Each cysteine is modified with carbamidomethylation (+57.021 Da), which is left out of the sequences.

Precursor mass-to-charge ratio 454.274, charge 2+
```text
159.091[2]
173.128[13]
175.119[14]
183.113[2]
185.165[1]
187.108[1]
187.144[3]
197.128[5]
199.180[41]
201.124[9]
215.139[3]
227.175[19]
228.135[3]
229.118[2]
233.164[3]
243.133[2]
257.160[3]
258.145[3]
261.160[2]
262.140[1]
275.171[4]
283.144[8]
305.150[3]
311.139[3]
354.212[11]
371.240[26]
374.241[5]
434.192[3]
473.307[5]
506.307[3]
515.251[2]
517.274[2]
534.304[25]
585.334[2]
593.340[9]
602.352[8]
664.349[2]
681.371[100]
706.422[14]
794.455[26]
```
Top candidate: ILFYPVR - high
Mods: none; Calculated mass: 906.5327 Da; Intensity explained: 75%; Backbone bonds with an ion: 5 of 6; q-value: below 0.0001; Taxon: Aquifex aeolicus; Order taken from the database: P5-V6
Ion assignments:
m/z 175.12: y1
m/z 197.13: internal PV
m/z 199.18: a2
m/z 227.18: b2
m/z 233.16: internal LF-28
m/z 257.16: y2-17
m/z 261.16: internal LF
m/z 283.14: internal FY-28
m/z 311.14: internal FY
m/z 354.21: y3-17
m/z 371.24: y3
m/z 374.24: b3
m/z 517.27: y4-17
m/z 534.30: y4
m/z 664.35: y5-17
m/z 681.37: y5
m/z 794.46: y6

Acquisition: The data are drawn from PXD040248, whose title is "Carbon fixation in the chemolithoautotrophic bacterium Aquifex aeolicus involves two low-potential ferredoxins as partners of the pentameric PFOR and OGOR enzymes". Species sampled: Aquifex aeolicus. Experimental condition: strain: VF5; material: cells; medium: SME mineral medium with thiosulfate under H2/CO2; time: late exponential phase; extract: total protein extract (5% SDS), S-Trap digestion. Enzyme used for proteolysis: trypsin. Setup: Q Exactive, HCD.